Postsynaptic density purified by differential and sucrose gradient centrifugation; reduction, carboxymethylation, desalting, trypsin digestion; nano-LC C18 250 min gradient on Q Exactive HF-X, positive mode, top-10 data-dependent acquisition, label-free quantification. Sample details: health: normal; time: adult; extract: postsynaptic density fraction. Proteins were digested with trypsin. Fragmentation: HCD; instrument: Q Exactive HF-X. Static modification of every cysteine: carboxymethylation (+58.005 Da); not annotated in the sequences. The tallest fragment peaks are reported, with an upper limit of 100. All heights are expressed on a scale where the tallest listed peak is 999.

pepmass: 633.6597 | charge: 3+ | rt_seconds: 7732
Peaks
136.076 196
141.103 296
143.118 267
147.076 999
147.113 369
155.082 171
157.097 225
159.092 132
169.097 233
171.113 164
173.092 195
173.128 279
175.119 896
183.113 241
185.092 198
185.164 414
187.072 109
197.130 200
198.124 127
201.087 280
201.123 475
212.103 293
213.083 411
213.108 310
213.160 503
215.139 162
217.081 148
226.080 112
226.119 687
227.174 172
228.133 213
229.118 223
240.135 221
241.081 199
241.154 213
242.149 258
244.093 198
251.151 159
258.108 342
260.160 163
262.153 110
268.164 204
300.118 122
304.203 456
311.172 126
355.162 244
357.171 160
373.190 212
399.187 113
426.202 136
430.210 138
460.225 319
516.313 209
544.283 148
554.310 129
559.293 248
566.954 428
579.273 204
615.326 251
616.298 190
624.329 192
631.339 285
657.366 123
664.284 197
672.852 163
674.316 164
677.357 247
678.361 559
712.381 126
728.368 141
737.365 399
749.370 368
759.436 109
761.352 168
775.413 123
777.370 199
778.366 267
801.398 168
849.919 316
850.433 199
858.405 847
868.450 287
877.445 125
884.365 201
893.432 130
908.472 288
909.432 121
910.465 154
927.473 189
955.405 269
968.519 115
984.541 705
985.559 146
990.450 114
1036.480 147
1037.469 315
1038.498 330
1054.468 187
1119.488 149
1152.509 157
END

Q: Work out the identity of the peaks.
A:
175.119	y1 +R
516.313	y4 +EVL
631.339	y5 +D
759.436	y6 +K
984.541	y8 +PQ
672.852	y11 2+ +ACK
737.365	y12 2+ +E
801.398	y13 2+ +Q
849.919	y14 2+ +P
566.954	y14 3+
893.432	y15 2+ +S
201.123	b2 +IS
728.368	y12-H2O 2+
183.113	b2-H2O
173.128	a2

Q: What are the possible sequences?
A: ISPQEACKPQKDEVLR
Conf.: 99%
Other candidates: none found